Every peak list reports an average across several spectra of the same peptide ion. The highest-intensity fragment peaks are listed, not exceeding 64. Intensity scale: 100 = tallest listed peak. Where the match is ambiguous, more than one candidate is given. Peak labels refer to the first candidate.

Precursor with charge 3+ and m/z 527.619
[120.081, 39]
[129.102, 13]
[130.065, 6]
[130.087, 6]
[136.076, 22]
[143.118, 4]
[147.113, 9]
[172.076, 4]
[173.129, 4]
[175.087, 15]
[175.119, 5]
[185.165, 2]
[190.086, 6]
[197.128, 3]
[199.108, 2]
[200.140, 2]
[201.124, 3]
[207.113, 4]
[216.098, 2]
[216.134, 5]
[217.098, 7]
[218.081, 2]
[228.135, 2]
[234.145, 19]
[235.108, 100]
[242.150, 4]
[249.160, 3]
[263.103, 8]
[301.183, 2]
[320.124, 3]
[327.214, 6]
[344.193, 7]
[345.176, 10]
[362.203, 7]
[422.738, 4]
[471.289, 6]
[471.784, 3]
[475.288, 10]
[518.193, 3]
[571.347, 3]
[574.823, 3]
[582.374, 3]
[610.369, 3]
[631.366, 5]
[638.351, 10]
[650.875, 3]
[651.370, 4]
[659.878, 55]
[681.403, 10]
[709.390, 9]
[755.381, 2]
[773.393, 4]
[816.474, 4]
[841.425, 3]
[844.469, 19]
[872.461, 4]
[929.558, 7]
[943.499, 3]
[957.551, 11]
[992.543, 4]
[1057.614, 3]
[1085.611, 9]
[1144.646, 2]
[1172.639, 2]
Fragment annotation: [(147.113, "y1 +K"), (234.145, "y2 +S"), (362.203, "y3 +Q"), (475.288, "y4 +L"), (638.351, "y5 +Y"), (709.390, "y6 +A"), (992.543, "y9 +PSV"), (574.823, "y10^2+ +R"), (631.366, "y11^2+ +L"), (659.878, "y12^2+ +G"), (263.103, "b2 +DF"), (320.124, "b3 +G"), (773.393, "b7"), (872.461, "b8 +V"), (943.499, "b9 +A"), (129.102, "y1-18"), (130.087, "y1-17"), (216.134, "y2-18"), (344.193, "y3-18"), (345.176, "y3-17"), (650.875, "y12-18^2+"), (651.370, "y12-17^2+"), (755.381, "b7-18"), (235.108, "a2"), (844.469, "a8"), (216.098, "int. QS"), (242.150, "int. LQ"), (327.214, "int. GLR"), (120.081, "immonium F"), (136.076, "immonium Y")]
Match: DFGLRPSVAYLQSK, probability 99%
Formula: C72H113N19O21
Calculated monoisotopic mass: 1579.8358 Da
Bond coverage: 11 of 13
Protein: Putative outer membrane porin protein NmpC (nmpC, P21420)
Order taken from the database: D1-F2, P6-S7

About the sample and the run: Species of origin: Escherichia coli. Spectra were acquired by HCD fragmentation.